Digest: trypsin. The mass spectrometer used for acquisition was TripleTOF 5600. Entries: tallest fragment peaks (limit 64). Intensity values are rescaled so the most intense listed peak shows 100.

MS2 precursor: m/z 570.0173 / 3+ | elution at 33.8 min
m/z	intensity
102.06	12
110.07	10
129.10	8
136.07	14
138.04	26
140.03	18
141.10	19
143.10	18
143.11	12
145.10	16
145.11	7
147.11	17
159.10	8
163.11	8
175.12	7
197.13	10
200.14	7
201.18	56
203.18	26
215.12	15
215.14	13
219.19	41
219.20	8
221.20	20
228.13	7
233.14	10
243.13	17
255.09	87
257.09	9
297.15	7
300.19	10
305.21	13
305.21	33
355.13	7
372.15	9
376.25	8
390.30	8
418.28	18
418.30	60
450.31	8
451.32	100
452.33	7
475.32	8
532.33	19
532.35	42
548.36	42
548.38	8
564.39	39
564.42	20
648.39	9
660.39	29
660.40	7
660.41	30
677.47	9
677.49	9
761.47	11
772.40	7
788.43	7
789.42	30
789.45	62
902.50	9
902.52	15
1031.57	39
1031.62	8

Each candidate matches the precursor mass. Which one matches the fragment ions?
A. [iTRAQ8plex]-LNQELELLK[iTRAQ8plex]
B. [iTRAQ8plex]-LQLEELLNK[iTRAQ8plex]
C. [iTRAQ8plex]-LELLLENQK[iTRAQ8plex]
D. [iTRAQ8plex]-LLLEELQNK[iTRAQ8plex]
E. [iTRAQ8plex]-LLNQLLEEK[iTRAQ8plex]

Final answer: A, [iTRAQ8plex]-LNQELELLK[iTRAQ8plex].

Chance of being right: 0.99
Peaks accounted for: 102.06 -> imm(E) | 305.21 -> tag ion | 372.15 -> NQE internal | 390.30 -> a1 | 418.30 -> b1 | 451.32 -> y1 | 532.35 -> b2 | 564.39 -> y2 | 660.40 -> b3 | 677.49 -> y3 | 772.40 -> b4-NH3 | 789.45 -> b4 | 902.52 -> b5 | 1031.57 -> b6 | 1031.62 -> y6-NH3